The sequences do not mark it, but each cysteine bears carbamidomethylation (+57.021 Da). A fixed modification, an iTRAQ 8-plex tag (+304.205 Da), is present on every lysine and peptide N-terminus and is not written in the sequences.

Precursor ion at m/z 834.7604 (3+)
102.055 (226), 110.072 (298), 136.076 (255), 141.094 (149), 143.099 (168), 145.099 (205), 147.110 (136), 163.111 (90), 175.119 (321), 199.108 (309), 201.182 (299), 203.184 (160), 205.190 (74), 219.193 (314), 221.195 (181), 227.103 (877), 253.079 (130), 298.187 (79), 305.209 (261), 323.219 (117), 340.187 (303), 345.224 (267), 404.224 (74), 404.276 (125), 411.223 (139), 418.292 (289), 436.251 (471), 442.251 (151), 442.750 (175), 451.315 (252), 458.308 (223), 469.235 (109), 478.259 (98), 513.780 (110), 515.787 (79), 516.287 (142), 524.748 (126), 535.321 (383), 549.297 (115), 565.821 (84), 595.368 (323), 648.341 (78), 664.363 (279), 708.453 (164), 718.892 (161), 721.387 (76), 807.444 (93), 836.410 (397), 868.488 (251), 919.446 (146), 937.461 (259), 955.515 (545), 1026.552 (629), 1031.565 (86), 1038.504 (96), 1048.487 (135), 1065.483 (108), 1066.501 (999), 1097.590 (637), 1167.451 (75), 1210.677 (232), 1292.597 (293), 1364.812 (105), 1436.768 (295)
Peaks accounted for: 175.119 is y1, 345.224 is y3, 458.308 is y4, 595.368 is y5, 298.187 is y5^2, 708.453 is y6, 868.488 is y7, 955.515 is y8, 478.259 is y8^2, 1026.552 is y9, 513.780 is y9^2, 1097.590 is y10, 549.297 is y10^2, 1210.677 is y11, 1436.768 is y13, 718.892 is y13^2, 436.251 is b1, 535.321 is b2, 664.363 is b3, 721.387 is b4, 836.410 is b5, 937.461 is b6, 1066.501 is b7, 1292.597 is b9, 919.446 is b6-H2O, 1048.487 is b7-H2O, 1038.504 is a7, 199.108 is EP-CO internal, 227.103 is EP internal, 340.187 is PEL internal, 411.223 is PELA internal, 102.055 is E immonium, 110.072 is H immonium
Matches:
1. MVEGDTEPELAASCIHLGIR: 0.99
Molecular formula: C99[13C]7H176N29[15N]O35S2; Theoretical neutral mass: 2501.2561 Da; Intensity explained: 68%; Cleavages seen: 17 of 19; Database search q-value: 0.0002; Protein: Adducin-related protein (C7M84_021862, A0A3R7Q986); Species: Penaeus vannamei; Neutral mass: 2501.259 Da

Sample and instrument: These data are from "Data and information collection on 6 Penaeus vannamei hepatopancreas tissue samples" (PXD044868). The biological source of the sample is Penaeus vannamei. Recorded for this sample: material: hepatopancreas; treatment: white spot syndrome virus infection; time: 12 h post infection. Enzyme used for proteolysis: trypsin. These spectra were measured on Q Exactive HF.